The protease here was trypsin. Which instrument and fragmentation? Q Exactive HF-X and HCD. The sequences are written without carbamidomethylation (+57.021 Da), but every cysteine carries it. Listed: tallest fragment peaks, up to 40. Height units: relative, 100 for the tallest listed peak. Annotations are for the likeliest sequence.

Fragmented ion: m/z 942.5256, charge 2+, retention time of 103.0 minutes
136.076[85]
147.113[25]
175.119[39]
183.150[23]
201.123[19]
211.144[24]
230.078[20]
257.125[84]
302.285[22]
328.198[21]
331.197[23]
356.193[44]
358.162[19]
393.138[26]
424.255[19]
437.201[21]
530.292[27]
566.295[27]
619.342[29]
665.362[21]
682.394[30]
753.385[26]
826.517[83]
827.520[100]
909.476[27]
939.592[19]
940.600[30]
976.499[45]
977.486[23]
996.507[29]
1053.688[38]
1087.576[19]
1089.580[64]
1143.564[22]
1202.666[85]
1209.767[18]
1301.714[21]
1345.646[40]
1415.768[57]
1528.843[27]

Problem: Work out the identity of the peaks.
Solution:
147.113 → y1 +K
619.342 → y6
976.499 → y9 +DEI
1089.580 → y10 +L
1202.666 → y11 +I
1415.768 → y13 +NV
257.125 → b3 +AGQ
356.193 → b4 +V
682.394 → b7 +LNV
201.123 → y2-NH3
566.295 → b6-NH3
665.362 → b7-NH3
328.198 → a4
358.162 → int(LDE)

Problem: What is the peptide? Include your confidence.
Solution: {"AGQVLNVILDEITNSVAK": "99%"}

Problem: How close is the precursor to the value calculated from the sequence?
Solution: Calculated m/z 942.5255 implies an error of +0.1 ppm.

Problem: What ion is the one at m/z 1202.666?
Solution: Identity of m/z 1202.666: y11 - the last 11 residues (ILDEITNSVAK), charge 1+.

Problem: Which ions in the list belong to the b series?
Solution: b3, b4 and b7.

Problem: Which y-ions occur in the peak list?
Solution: y1, y6, y9, y10, y11 and y13.